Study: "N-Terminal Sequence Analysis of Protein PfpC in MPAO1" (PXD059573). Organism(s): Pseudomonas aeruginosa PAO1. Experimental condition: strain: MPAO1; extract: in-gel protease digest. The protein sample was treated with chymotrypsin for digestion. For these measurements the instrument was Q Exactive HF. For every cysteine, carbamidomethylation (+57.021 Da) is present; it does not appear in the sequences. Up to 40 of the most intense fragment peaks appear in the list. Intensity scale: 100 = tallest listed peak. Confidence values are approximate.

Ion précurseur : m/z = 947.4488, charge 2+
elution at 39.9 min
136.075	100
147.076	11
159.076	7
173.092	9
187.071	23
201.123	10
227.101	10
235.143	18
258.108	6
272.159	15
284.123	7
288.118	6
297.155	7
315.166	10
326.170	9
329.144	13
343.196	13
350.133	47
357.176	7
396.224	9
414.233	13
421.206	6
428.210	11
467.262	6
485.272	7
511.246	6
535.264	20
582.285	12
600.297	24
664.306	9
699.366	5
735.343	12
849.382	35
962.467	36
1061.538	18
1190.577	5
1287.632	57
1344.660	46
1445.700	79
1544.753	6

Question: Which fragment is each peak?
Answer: [(535.264, "y_5"), (664.306, "y_6"), (735.343, "y_7"), (849.382, "y_8"), (962.467, "y_9"), (1061.538, "y_10"), (1190.577, "y_11"), (1287.632, "y_12"), (1344.660, "y_13"), (1445.700, "y_14"), (187.071, "b_2"), (350.133, "b_3"), (159.076, "a_2"), (201.123, "VT internal"), (227.101, "PE internal"), (284.123, "GPE internal"), (288.118, "AES internal"), (326.170, "PEV internal"), (421.206, "YVTG internal"), (428.210, "INAE internal"), (136.075, "immonium Y")]

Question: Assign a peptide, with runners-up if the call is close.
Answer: GEYVTGPEVINAESRAAM
Match confidence: probable

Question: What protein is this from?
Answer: Ketol-acid reductoisomerase (NADP(+)) (ilvC, Q9HVA2), residues 257 to 274.

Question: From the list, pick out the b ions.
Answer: b2 and b3.